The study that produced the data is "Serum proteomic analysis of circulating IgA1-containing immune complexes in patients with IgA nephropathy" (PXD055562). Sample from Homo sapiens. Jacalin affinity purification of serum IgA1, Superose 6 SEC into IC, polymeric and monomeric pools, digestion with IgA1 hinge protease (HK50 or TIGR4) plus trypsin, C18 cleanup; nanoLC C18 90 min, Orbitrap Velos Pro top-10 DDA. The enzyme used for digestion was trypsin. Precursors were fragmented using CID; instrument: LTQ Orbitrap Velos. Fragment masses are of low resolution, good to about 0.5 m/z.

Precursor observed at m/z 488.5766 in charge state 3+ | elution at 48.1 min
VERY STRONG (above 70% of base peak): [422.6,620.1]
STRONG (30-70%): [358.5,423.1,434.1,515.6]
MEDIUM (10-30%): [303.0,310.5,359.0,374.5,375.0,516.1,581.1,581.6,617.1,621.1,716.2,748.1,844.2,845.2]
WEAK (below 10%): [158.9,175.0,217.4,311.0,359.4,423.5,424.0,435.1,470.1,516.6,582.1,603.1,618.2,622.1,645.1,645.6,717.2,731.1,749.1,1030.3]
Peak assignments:
  175.0 y1
  303.0 y2
  434.1 y3
  217.4 y3 2+
  620.1 y4
  310.5 y4 2+
  748.1 y5
  374.5 y5 2+
  470.1 b5
  617.1 b6
  716.2 b7
  358.5 b7 2+
  844.2 b8
  422.6 b8 2+
  1030.3 b9
  515.6 b9 2+
  581.1 b10 2+
  645.1 b11 2+
  603.1 y4-NH3
  731.1 y5-NH3
  158.9 imm(W)
  435.1 y3 13C
  618.2 b6 13C
  621.1 y4 13C
  717.2 b7 13C
  749.1 y5 13C
  845.2 b8 13C
Peptide call: SPADVFVQWMQR [99%]
Modifications: none
Formula: C66H98N18O18S
Intensity explained: 79%
Bonds covered: 7 of 11
Cleavage: one end was not made by the enzyme
Residues the ladder does not order: S1-V5